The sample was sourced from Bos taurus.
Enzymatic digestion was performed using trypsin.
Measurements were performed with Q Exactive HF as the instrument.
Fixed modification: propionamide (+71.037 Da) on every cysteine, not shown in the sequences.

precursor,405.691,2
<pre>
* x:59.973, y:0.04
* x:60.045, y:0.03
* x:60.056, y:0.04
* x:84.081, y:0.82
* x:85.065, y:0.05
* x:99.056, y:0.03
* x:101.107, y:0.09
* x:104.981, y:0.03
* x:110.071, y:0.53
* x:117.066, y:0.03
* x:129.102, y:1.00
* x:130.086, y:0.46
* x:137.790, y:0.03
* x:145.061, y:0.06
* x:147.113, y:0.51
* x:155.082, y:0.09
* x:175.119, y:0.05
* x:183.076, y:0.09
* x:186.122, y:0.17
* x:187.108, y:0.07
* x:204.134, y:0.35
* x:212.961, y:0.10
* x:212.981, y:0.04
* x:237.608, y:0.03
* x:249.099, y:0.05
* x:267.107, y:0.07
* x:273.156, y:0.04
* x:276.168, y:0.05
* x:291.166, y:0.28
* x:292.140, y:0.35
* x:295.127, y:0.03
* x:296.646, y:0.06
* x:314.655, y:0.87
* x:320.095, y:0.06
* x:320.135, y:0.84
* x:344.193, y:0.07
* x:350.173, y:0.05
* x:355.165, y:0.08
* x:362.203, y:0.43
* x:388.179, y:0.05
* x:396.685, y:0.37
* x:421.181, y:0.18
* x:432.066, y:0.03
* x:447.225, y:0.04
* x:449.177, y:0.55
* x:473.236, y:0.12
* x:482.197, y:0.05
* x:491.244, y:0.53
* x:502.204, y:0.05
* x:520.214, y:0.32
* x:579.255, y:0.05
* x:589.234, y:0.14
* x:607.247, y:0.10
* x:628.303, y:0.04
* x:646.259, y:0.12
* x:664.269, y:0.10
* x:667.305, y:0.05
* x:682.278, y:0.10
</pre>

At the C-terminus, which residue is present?
Lysine (K).

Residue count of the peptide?
It has 8 residues.

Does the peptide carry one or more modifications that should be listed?
Yes. To report: cyclisation to pyroglutamate on the N-terminus.

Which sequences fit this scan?
[-17.0265]-QAHEASGK [99%]

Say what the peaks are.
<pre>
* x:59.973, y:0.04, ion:?
* x:60.045, y:0.03, ion:imm. S
* x:60.056, y:0.04, ion:?
* x:84.081, y:0.82, ion:imm. K-NH3
* x:85.065, y:0.05, ion:?
* x:99.056, y:0.03, ion:?
* x:101.107, y:0.09, ion:imm. K
* x:104.981, y:0.03, ion:?
* x:110.071, y:0.53, ion:imm. H
* x:117.066, y:0.03, ion:int SG-CO
* x:129.102, y:1.00, ion:y1-H2O+
* x:130.086, y:0.46, ion:y1-NH3+
* x:137.790, y:0.03, ion:?
* x:145.061, y:0.06, ion:int SG
* x:147.113, y:0.51, ion:y1+
* x:155.082, y:0.09, ion:a2+
* x:175.119, y:0.05, ion:?
* x:183.076, y:0.09, ion:b2+
* x:186.122, y:0.17, ion:y2-H2O+
* x:187.108, y:0.07, ion:y2-NH3+
* x:204.134, y:0.35, ion:y2+
* x:212.961, y:0.10, ion:?
* x:212.981, y:0.04, ion:?
* x:237.608, y:0.03, ion:?
* x:249.099, y:0.05, ion:int HE-H2O
* x:267.107, y:0.07, ion:int HE
* x:273.156, y:0.04, ion:y3-H2O+
* x:276.168, y:0.05, ion:?
* x:291.166, y:0.28, ion:y3+
* x:292.140, y:0.35, ion:a3+
* x:295.127, y:0.03, ion:?
* x:296.646, y:0.06, ion:?
* x:314.655, y:0.87, ion:y6++
* x:320.095, y:0.06, ion:?
* x:320.135, y:0.84, ion:b3+
* x:344.193, y:0.07, ion:y4-H2O+
* x:350.173, y:0.05, ion:y7++
* x:355.165, y:0.08, ion:?
* x:362.203, y:0.43, ion:y4+
* x:388.179, y:0.05, ion:?
* x:396.685, y:0.37, ion:prec-H2O++
* x:421.181, y:0.18, ion:a4+
* x:432.066, y:0.03, ion:?
* x:447.225, y:0.04, ion:?
* x:449.177, y:0.55, ion:b4+
* x:473.236, y:0.12, ion:y5-H2O+
* x:482.197, y:0.05, ion:?
* x:491.244, y:0.53, ion:y5+
* x:502.204, y:0.05, ion:b5-H2O+
* x:520.214, y:0.32, ion:b5+
* x:579.255, y:0.05, ion:a6+
* x:589.234, y:0.14, ion:b6-H2O+
* x:607.247, y:0.10, ion:b6+
* x:628.303, y:0.04, ion:y6+
* x:646.259, y:0.12, ion:b7-H2O+
* x:664.269, y:0.10, ion:b7+
* x:667.305, y:0.05, ion:?
* x:682.278, y:0.10, ion:?
</pre>

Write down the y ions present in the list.
y1, y2, y3, y4, y5, y6 and y7.